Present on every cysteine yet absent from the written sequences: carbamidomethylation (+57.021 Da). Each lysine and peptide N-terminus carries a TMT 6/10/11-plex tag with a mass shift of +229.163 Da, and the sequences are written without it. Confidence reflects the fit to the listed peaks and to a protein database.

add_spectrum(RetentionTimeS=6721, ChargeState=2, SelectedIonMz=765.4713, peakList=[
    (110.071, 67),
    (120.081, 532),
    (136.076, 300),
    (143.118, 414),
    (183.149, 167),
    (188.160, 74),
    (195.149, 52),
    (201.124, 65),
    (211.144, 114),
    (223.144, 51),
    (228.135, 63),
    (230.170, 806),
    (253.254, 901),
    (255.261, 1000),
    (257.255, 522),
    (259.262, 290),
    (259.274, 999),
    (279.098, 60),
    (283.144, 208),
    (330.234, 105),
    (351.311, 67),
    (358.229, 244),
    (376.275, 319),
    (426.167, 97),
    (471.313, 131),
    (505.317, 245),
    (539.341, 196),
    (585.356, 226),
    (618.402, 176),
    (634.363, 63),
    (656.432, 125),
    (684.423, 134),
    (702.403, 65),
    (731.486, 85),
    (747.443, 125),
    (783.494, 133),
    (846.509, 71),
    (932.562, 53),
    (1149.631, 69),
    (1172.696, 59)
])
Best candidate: QLNVVIEEK
Match confidence: 0.99
PTMs: only the fixed ones; Monoisotopic mass: 1528.9230 Da; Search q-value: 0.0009; Protein's organism: Mytilus galloprovincialis; Neutral mass: 1528.928 Da
Peak assignments: 376.275 y1, 505.317 y2, 634.363 y3, 747.443 y4, 846.509 y5, 1172.696 y8, 358.229 b1, 471.313 b2, 585.356 b3, 684.423 b4, 783.494 b5, 330.234 a1, 656.432 a4, 230.170 tag ion

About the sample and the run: The sample was prepared from Mytilus galloprovincialis. Hemolymph pools centrifuged into hemocytes and serum; urea/thiourea/CHAPS lysis, acetone precipitation, TCEP/IAA, trypsin digestion; TMT-10plex labelling (5 control, 5 infected), high-pH reversed-phase fractionation into 8 fractions; nanoLC-MS/MS on LTQ-Orbitrap Elite. Sample conditions: run type: fraction series; material: hemocytes; tmt mix: 5 control and 5 Vibrio splendidus infected pools; fraction: high pH fraction 4. Protease for the digest: trypsin. The spectra were recorded on LTQ Orbitrap Elite.